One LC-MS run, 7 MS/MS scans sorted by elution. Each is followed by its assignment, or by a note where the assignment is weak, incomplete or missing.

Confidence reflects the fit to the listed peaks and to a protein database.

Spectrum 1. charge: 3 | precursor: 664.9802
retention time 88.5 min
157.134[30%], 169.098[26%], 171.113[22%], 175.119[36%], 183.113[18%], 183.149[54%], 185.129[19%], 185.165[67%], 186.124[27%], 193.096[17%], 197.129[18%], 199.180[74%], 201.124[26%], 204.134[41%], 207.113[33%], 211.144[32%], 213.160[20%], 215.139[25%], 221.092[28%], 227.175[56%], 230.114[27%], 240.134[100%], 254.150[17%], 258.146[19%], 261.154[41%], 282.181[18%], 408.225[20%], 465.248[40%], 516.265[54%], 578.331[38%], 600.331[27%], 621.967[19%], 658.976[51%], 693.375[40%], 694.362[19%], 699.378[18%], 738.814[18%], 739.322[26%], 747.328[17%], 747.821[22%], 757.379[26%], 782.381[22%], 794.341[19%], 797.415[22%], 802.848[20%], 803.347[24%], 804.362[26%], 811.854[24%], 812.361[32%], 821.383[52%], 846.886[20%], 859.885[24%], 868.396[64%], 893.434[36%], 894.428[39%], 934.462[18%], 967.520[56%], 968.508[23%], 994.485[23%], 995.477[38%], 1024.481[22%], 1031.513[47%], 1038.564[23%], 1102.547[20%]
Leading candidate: EKIEQYGLTAEDLGFGGK, carrying a calcium ion in place of two protons (+37.947 Da) at an undetermined site, 0.90
From protein: Histone-like nucleoid-structuring protein HNS-like: transcriptional regulator (stpA, Q1LH27); Protein's organism: Cupriavidus metallidurans
Peak annotations:
157.134[30%] [?], 169.098[26%] [?], 171.113[22%] [?], 175.119[36%] [?], 183.113[18%] [?], 183.149[54%] [?], 185.129[19%] [?], 185.165[67%] [?], 186.124[27%] [y2-H2O], 193.096[17%] [?], 197.129[18%] [?], 199.180[74%] [?], 201.124[26%] [?], 204.134[41%] [y2], 207.113[33%] [?], 211.144[32%] [?], 213.160[20%] [?], 215.139[25%] [?], 221.092[28%] [?], 227.175[56%] [?], 230.114[27%] [?], 240.134[100%] [b2-H2O], 254.150[17%] [?], 258.146[19%] [b2], 261.154[41%] [y3], 282.181[18%] [?], 408.225[20%] [y4], 465.248[40%] [y5], 516.265[54%] [?], 578.331[38%] [y6], 600.331[27%] [?], 621.967[19%] [y17+++], 658.976[51%] [prec-H2O+++], 693.375[40%] [?], 694.362[19%] [?], 699.378[18%] [?], 738.814[18%] [?], 739.322[26%] [?], 747.328[17%] [?], 747.821[22%] [?], 757.379[26%] [?], 782.381[22%] [?], 794.341[19%] [?], 797.415[22%] [?], 802.848[20%] [y15-H2O++], 803.347[24%] [y15-NH3++], 804.362[26%] [?], 811.854[24%] [y15++], 812.361[32%] [y15++ M+1], 821.383[52%] [?], 846.886[20%] [?], 859.885[24%] [y16-NH3++], 868.396[64%] [y16++], 893.434[36%] [y9], 894.428[39%] [?], 934.462[18%] [?], 967.520[56%] [?], 968.508[23%] [?], 994.485[23%] [y10], 995.477[38%] [?], 1024.481[22%] [?], 1031.513[47%] [?], 1038.564[23%] [?], 1102.547[20%] [?]

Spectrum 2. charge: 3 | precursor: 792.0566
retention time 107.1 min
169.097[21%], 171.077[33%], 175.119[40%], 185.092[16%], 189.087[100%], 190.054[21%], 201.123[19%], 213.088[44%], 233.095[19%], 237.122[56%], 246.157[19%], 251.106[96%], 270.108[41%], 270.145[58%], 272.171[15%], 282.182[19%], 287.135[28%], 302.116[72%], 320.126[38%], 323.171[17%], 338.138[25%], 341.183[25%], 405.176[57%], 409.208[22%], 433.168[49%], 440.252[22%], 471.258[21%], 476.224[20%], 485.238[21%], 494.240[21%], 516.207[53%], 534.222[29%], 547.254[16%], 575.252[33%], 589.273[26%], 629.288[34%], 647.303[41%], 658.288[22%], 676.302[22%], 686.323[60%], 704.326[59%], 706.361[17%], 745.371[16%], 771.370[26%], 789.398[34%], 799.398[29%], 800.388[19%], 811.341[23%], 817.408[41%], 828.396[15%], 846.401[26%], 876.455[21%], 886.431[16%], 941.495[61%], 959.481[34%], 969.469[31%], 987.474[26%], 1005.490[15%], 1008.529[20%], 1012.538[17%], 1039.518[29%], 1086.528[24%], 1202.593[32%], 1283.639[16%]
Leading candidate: AETEAEAAFAVN(+0.98)GVAPGVLAEEAR via the M+1 peak, 0.45
Peak annotations:
169.097[21%] [?], 171.077[33%] [?], 175.119[40%] [y1], 185.092[16%] [?], 189.087[100%] [?], 190.054[21%] [?], 201.123[19%] [?], 213.088[44%] [?], 233.095[19%] [?], 237.122[56%] [?], 246.157[19%] [y2], 251.106[96%] [?], 270.108[41%] [?], 270.145[58%] [?], 272.171[15%] [?], 282.182[19%] [?], 287.135[28%] [?], 302.116[72%] [?], 320.126[38%] [?], 323.171[17%] [?], 338.138[25%] [?], 341.183[25%] [?], 405.176[57%] [?], 409.208[22%] [?], 433.168[49%] [?], 440.252[22%] [?], 471.258[21%] [y9++], 476.224[20%] [?], 485.238[21%] [?], 494.240[21%] [?], 516.207[53%] [?], 534.222[29%] [?], 547.254[16%] [?], 575.252[33%] [?], 589.273[26%] [?], 629.288[34%] [?], 647.303[41%] [?], 658.288[22%] [?], 676.302[22%] [?], 686.323[60%] [?], 704.326[59%] [?], 706.361[17%] [?], 745.371[16%] [?], 771.370[26%] [?], 789.398[34%] [?], 799.398[29%] [?], 800.388[19%] [?], 811.341[23%] [?], 817.408[41%] [?], 828.396[15%] [?], 846.401[26%] [?], 876.455[21%] [?], 886.431[16%] [?], 941.495[61%] [y9], 959.481[34%] [?], 969.469[31%] [?], 987.474[26%] [?], 1005.490[15%] [?], 1008.529[20%] [?], 1012.538[17%] [y10], 1039.518[29%] [?], 1086.528[24%] [?], 1202.593[32%] [?], 1283.639[16%] [y13]

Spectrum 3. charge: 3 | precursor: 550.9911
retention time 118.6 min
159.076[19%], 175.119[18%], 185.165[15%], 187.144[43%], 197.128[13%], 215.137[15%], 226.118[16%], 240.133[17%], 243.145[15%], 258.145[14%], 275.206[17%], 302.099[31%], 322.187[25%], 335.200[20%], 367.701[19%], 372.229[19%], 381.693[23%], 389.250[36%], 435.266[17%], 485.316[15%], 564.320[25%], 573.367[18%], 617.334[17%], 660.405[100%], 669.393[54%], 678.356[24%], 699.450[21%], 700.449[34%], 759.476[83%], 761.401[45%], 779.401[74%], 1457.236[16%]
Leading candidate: LAHLENTIVSALNKK, 0.99
Mods: none; Monoisotopic mass: 1649.9465 Da; From protein: Histone-like DNA-binding protein (Rmet_4742, Q1LE22); Protein's organism: Cupriavidus metallidurans
Peak annotations:
159.076[19%] [internal SA], 175.119[18%] [?], 185.165[15%] [?], 187.144[43%] [internal TI-CO], 197.128[13%] [internal TI-H2O], 215.137[15%] [internal TI], 226.118[16%] [?], 240.133[17%] [internal VSA-H2O], 243.145[15%] [internal NK], 258.145[14%] [internal VSA], 275.206[17%] [y2], 302.099[31%] [?], 322.187[25%] [b3], 335.200[20%] [?], 367.701[19%] [?], 372.229[19%] [y3-NH3], 381.693[23%] [b7-NH3++], 389.250[36%] [y3], 435.266[17%] [b4], 485.316[15%] [y4-NH3], 564.320[25%] [b5], 573.367[18%] [y5], 617.334[17%] [?], 660.405[100%] [y6], 669.393[54%] [?], 678.356[24%] [b6], 699.450[21%] [?], 700.449[34%] [?], 759.476[83%] [y7], 761.401[45%] [b7-H2O], 779.401[74%] [b7], 1457.236[16%] [?]

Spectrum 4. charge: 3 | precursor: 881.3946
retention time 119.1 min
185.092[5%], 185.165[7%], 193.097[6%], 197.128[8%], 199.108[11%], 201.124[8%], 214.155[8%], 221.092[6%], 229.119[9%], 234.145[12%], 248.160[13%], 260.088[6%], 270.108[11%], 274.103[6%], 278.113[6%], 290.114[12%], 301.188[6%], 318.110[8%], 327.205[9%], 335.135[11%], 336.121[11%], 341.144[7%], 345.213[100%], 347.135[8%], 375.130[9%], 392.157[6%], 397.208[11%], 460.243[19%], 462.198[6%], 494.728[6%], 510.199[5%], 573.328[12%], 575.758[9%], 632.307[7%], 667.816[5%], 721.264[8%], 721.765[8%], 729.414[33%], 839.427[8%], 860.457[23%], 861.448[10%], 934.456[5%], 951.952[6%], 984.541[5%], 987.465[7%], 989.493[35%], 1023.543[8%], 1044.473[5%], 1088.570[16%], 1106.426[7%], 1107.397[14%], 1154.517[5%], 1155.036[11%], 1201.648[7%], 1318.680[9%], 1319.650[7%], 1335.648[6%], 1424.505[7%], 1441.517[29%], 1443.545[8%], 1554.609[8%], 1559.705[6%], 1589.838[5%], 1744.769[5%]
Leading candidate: GNYGYNAASGEYGDLVEMGVLDPTK + a sodium ion in place of a proton (+21.982 Da) (site open), 0.90
From protein: Chaperonin GroEL (groEL, Q1LQS4); Protein's organism: Cupriavidus metallidurans
Peak annotations:
185.092[5%] [?], 185.165[7%] [?], 193.097[6%] [internal YG-CO], 197.128[8%] [?], 199.108[11%] [internal PT], 201.124[8%] [internal VE-CO], 214.155[8%] [?], 221.092[6%] [internal YG], 229.119[9%] [internal VE], 234.145[12%] [?], 248.160[13%] [y2], 260.088[6%] [?], 270.108[11%] [?], 274.103[6%] [internal SGE], 278.113[6%] [internal NY], 290.114[12%] [?], 301.188[6%] [?], 318.110[8%] [b3-NH3], 327.205[9%] [y3-H2O], 335.135[11%] [b3], 336.121[11%] [?], 341.144[7%] [?], 345.213[100%] [y3], 347.135[8%] [?], 375.130[9%] [b4-NH3], 392.157[6%] [b4], 397.208[11%] [?], 460.243[19%] [y4], 462.198[6%] [?], 494.728[6%] [?], 510.199[5%] [?], 573.328[12%] [y5], 575.758[9%] [?], 632.307[7%] [?], 667.816[5%] [?], 721.264[8%] [?], 721.765[8%] [?], 729.414[33%] [y7], 839.427[8%] [?], 860.457[23%] [y8], 861.448[10%] [?], 934.456[5%] [?], 951.952[6%] [y18++], 984.541[5%] [?], 987.465[7%] [y19++], 989.493[35%] [y9], 1023.543[8%] [?], 1044.473[5%] [y20++], 1088.570[16%] [y10], 1106.426[7%] [?], 1107.397[14%] [?], 1154.517[5%] [y22++], 1155.036[11%] [?], 1201.648[7%] [y11], 1318.680[9%] [?], 1319.650[7%] [?], 1335.648[6%] [?], 1424.505[7%] [b14-NH3], 1441.517[29%] [b14], 1443.545[8%] [?], 1554.609[8%] [b15], 1559.705[6%] [?], 1589.838[5%] [?], 1744.769[5%] [?]

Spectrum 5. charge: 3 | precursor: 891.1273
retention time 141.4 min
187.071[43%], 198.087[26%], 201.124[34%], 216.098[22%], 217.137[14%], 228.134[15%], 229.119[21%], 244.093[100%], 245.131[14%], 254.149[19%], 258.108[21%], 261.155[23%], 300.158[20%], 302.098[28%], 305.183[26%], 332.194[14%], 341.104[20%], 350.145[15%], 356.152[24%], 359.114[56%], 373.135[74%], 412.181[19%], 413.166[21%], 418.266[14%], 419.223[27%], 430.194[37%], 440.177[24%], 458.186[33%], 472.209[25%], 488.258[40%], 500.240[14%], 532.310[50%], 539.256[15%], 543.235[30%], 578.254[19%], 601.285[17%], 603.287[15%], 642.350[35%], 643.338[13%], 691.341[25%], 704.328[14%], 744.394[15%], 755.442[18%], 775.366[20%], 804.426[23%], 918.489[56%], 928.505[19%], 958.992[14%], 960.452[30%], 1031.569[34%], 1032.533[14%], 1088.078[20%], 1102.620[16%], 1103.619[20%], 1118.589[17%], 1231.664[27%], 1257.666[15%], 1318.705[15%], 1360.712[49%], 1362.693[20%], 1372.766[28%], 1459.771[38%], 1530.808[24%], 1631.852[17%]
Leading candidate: N(+0.98)QEVAVIGGGNTAVEEALYLSHIASK, 0.70; NQ(+0.98)EVAVIGGGNTAVEEALYLSHIASK, 0.30
Same sequence; the site is what is uncertain.
From protein: Thioredoxin reductase (trxB, Q1LQK6); Protein's organism: Cupriavidus metallidurans
Peak annotations under the best match:
187.071[43%] [?], 198.087[26%] [?], 201.124[34%] [y4-NH3++], 216.098[22%] [a2], 217.137[14%] [?], 228.134[15%] [internal IGG], 229.119[21%] [?], 244.093[100%] [b2], 245.131[14%] [?], 254.149[19%] [?], 258.108[21%] [?], 261.155[23%] [?], 300.158[20%] [?], 302.098[28%] [?], 305.183[26%] [y3], 332.194[14%] [?], 341.104[20%] [?], 350.145[15%] [?], 356.152[24%] [?], 359.114[56%] [?], 373.135[74%] [b3], 412.181[19%] [?], 413.166[21%] [?], 418.266[14%] [y4], 419.223[27%] [?], 430.194[37%] [?], 440.177[24%] [?], 458.186[33%] [?], 472.209[25%] [b4], 488.258[40%] [?], 500.240[14%] [?], 532.310[50%] [?], 539.256[15%] [?], 543.235[30%] [b5], 578.254[19%] [?], 601.285[17%] [?], 603.287[15%] [?], 642.350[35%] [y6], 643.338[13%] [?], 691.341[25%] [?], 704.328[14%] [?], 744.394[15%] [?], 755.442[18%] [y7], 775.366[20%] [?], 804.426[23%] [?], 918.489[56%] [y8], 928.505[19%] [?], 958.992[14%] [y19++], 960.452[30%] [?], 1031.569[34%] [y9], 1032.533[14%] [?], 1088.078[20%] [?], 1102.620[16%] [y10], 1103.619[20%] [y10 M+1], 1118.589[17%] [?], 1231.664[27%] [y11], 1257.666[15%] [?], 1318.705[15%] [?], 1360.712[49%] [y12], 1362.693[20%] [?], 1372.766[28%] [?], 1459.771[38%] [y13], 1530.808[24%] [y14], 1631.852[17%] [y15]

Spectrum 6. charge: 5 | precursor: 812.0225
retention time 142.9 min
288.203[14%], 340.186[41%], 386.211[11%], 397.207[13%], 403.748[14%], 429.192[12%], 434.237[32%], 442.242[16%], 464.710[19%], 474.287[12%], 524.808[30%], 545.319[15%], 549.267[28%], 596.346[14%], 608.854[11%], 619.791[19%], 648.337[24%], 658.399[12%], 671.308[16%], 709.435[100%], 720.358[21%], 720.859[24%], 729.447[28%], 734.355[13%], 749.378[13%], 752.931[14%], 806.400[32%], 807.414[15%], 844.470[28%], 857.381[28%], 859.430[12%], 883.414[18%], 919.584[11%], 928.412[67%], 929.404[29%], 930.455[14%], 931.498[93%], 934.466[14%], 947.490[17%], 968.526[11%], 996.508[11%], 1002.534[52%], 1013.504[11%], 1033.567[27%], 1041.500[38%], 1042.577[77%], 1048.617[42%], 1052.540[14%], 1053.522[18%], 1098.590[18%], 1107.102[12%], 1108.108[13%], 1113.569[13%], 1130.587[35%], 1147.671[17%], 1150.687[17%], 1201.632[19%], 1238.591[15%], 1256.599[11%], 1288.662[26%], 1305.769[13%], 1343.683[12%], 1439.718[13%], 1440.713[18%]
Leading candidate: IRGN(+0.98)GGDGEAIQSIASSDIEPFLIRPLVVDQGTVDTSAR via the M+1 peak, 0.90
Mods: deamidation on N4; Monoisotopic mass: 4054.0607 Da; From protein: LysM domain-containing protein (Rmet_3566, Q1LHD8); Protein's organism: Cupriavidus metallidurans
Peak annotations:
288.203[14%] [?], 340.186[41%] [internal IEP], 386.211[11%] [?], 397.207[13%] [?], 403.748[14%] [?], 429.192[12%] [b9++], 434.237[32%] [y4], 442.242[16%] [b4], 464.710[19%] [b10++], 474.287[12%] [?], 524.808[30%] [?], 545.319[15%] [?], 549.267[28%] [y5], 596.346[14%] [?], 608.854[11%] [?], 619.791[19%] [b13-H2O++], 648.337[24%] [y6], 658.399[12%] [?], 671.308[16%] [b7], 709.435[100%] [?], 720.358[21%] [?], 720.859[24%] [b15++], 729.447[28%] [?], 734.355[13%] [?], 749.378[13%] [y7], 752.931[14%] [?], 806.400[32%] [y8], 807.414[15%] [?], 844.470[28%] [?], 857.381[28%] [b9], 859.430[12%] [?], 883.414[18%] [?], 919.584[11%] [?], 928.412[67%] [b10], 929.404[29%] [?], 930.455[14%] [?], 931.498[93%] [?], 934.466[14%] [y9], 947.490[17%] [?], 968.526[11%] [?], 996.508[11%] [?], 1002.534[52%] [?], 1013.504[11%] [a11], 1033.567[27%] [y19-H2O++], 1041.500[38%] [b11], 1042.577[77%] [y19++], 1048.617[42%] [?], 1052.540[14%] [?], 1053.522[18%] [?], 1098.590[18%] [y20-NH3++], 1107.102[12%] [y20++], 1108.108[13%] [?], 1113.569[13%] [?], 1130.587[35%] [?], 1147.671[17%] [?], 1150.687[17%] [?], 1201.632[19%] [?], 1238.591[15%] [b13-H2O], 1256.599[11%] [b13], 1288.662[26%] [?], 1305.769[13%] [?], 1343.683[12%] [?], 1439.718[13%] [?], 1440.713[18%] [b15]

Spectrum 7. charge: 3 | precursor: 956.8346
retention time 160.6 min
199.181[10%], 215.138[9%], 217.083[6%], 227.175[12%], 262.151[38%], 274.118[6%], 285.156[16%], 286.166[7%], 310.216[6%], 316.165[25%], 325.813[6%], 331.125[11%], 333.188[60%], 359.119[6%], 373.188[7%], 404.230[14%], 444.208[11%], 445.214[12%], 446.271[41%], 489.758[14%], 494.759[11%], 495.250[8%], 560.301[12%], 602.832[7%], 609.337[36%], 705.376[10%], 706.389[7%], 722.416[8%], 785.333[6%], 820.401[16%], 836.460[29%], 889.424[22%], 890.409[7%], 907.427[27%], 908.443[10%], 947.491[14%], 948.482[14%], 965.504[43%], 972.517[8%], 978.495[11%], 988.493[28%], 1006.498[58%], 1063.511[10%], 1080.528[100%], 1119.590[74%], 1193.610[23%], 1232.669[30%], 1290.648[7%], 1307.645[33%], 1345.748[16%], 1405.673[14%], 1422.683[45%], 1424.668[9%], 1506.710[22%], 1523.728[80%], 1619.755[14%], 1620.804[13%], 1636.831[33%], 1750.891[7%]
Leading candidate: FK(+57.02)AMGLDSVLIITDNLDENLYLASR, 0.55; (+57.02)-FKAMGLDSVLIITDNLDENLYLASR, 0.20
Same sequence; the site is what is uncertain.
Peak annotations under the best match:
199.181[10%] [internal LI-CO], 215.138[9%] [internal IT], 217.083[6%] [internal TD], 227.175[12%] [internal LI], 262.151[38%] [y2], 274.118[6%] [?], 285.156[16%] [?], 286.166[7%] [?], 310.216[6%] [?], 316.165[25%] [b2-NH3], 325.813[6%] [?], 331.125[11%] [internal TDN], 333.188[60%] [b2], 359.119[6%] [internal DEN], 373.188[7%] [internal AMGL], 404.230[14%] [b3], 444.208[11%] [internal ITDN], 445.214[12%] [b8-H2O++], 446.271[41%] [y4], 489.758[14%] [?], 494.759[11%] [b9-H2O++], 495.250[8%] [b9-NH3++], 560.301[12%] [b10++], 602.832[7%] [?], 609.337[36%] [y5], 705.376[10%] [b6], 706.389[7%] [?], 722.416[8%] [y6], 785.333[6%] [?], 820.401[16%] [b7], 836.460[29%] [y7], 889.424[22%] [b8-H2O], 890.409[7%] [b8-NH3], 907.427[27%] [b8], 908.443[10%] [?], 947.491[14%] [y8-H2O], 948.482[14%] [y8-NH3], 965.504[43%] [y8], 972.517[8%] [y17-H2O++], 978.495[11%] [?], 988.493[28%] [b9-H2O], 1006.498[58%] [b9], 1063.511[10%] [y9-NH3], 1080.528[100%] [y9], 1119.590[74%] [b10], 1193.610[23%] [y10], 1232.669[30%] [b11], 1290.648[7%] [y11-NH3], 1307.645[33%] [y11], 1345.748[16%] [b12], 1405.673[14%] [y12-NH3], 1422.683[45%] [y12], 1424.668[9%] [?], 1506.710[22%] [y13-NH3], 1523.728[80%] [y13], 1619.755[14%] [?], 1620.804[13%] [?], 1636.831[33%] [y14], 1750.891[7%] [?]

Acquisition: In terms of species, the sample is from Cupriavidus metallidurans CH34. The digestion used trypsin. Instrument used: Orbitrap Exploris 480. Fragmentation used: HCD.